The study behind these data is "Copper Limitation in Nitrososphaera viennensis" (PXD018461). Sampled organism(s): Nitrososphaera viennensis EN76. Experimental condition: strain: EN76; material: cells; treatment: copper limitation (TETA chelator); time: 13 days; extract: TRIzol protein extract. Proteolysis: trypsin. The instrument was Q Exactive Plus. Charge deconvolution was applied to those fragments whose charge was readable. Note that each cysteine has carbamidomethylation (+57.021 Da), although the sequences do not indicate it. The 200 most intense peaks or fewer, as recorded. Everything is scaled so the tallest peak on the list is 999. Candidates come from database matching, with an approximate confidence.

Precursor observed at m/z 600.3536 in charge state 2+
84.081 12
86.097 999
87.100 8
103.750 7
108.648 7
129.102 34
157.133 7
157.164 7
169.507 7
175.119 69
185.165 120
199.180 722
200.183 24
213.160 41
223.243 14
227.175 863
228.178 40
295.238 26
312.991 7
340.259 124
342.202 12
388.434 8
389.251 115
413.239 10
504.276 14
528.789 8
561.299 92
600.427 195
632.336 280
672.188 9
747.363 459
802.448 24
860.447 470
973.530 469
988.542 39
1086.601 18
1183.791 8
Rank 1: ILILDAGDTLR, probability 0.99
Mods: none
Precursor error: +0.4 ppm
Explained intensity: 89%
Species: Nitrososphaera viennensis
Ions assigned: 86.10 (imm(L/I)), 87.10 (imm(L/I) M+1), 175.12 (y1), 199.18 (a2), 200.18 (a2 M+1), 227.18 (b2), 228.18 (b2 M+1), 340.26 (b3), 342.20 (int(ILD)), 389.25 (y3), 413.24 (int(ILDA)), 504.28 (y4), 561.30 (y5), 632.34 (y6), 747.36 (y7), 860.45 (y8), 973.53 (y9)